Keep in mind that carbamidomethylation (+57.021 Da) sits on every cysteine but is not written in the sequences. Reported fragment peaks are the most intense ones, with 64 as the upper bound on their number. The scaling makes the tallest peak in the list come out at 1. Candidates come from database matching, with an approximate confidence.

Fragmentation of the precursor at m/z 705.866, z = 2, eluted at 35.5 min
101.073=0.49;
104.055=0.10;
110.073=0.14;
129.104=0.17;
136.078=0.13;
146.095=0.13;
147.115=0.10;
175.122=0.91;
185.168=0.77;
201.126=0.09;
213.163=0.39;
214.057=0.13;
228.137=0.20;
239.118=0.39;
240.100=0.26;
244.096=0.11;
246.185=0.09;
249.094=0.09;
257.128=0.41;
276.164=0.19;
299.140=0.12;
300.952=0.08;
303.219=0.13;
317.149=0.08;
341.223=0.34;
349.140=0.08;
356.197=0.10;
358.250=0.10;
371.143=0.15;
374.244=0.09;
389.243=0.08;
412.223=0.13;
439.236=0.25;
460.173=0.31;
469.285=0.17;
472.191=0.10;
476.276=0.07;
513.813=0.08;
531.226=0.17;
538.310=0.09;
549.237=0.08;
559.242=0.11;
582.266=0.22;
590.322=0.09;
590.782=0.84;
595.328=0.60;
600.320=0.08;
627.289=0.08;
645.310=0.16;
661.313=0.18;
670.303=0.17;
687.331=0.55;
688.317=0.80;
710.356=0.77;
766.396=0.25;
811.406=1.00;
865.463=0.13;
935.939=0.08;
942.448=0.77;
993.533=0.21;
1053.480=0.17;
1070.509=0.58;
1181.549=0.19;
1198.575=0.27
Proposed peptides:
- IVQQMTN(deam)GVYTR 0.99
PTMs: deamidation on N7
Chemical formula: C60H99N17O20S
Calculated mass: 1409.6973 Da
Share of listed intensity explained: 59%
Backbone bonds with an ion: 9 of 11
Neutral mass: 1409.717 Da
Residues whose order the peaks leave open: I1-V2, Y10-T11
Ions assigned: 811.406 = y7 | 175.122 = y1 | 590.782 = y10-H2O^2+ | 710.356 = y6 | 942.448 = y8 | 185.168 = a2 | 595.328 = y5 | 1070.509 = y9 | 101.073 = immonium Q | 257.128 = QQ internal | 213.163 = b2 | 341.223 = b3 | 1198.575 = y10 | 439.236 = y3 | 228.137 = VQ internal | 1181.549 = y10-NH3 | 469.285 = b4 | 1053.480 = y9-NH3 | 136.078 = immonium Y | 104.055 = immonium M | 356.197 = VQQ internal | 538.310 = y4 | 600.320 = b5

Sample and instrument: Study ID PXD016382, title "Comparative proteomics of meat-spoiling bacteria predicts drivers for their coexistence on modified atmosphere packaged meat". Conditions of this sample: material: bacterial cells; medium: meat simulation medium; time: exponential growth phase. Digestion of the proteins employed trypsin. The measurements used Q Exactive HF-X as the mass spectrometer and HCD for fragmentation.